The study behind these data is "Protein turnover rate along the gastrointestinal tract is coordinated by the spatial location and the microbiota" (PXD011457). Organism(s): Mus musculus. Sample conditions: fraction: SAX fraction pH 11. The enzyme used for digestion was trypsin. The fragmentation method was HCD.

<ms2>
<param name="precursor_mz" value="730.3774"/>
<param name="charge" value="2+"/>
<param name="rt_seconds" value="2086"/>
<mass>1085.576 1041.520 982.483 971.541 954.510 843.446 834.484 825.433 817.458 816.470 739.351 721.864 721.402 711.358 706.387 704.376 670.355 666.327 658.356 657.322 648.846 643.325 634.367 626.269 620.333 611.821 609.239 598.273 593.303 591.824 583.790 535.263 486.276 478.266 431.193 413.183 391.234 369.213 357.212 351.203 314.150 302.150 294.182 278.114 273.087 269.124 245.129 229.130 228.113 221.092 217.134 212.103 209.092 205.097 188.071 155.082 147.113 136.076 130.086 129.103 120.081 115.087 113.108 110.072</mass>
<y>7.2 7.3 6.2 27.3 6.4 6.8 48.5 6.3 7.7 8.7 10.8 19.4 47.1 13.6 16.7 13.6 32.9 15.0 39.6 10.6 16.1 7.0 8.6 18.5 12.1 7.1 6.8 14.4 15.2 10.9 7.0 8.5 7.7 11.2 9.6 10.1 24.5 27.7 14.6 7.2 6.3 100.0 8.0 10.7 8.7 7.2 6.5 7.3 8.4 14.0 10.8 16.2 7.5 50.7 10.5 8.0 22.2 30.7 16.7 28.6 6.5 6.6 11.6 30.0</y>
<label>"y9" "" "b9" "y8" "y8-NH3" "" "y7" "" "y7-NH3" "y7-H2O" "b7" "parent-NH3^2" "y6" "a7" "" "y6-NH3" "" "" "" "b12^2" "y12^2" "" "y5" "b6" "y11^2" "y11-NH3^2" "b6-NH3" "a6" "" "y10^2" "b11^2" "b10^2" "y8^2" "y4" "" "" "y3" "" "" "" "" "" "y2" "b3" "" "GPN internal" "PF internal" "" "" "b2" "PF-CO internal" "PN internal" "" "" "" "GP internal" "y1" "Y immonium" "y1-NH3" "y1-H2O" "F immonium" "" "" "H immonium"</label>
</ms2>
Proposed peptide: YGGPNHISRSPFK - near certain
Modified residues: none | Monoisotopic mass: 1458.7368 Da | Share of listed intensity explained: 58% | Cleavages seen: 12 of 12 | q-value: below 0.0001 | Protein: Filamin-B (Flnb, Q80X90) | Location: 2456-2468 | Taxon: Mus musculus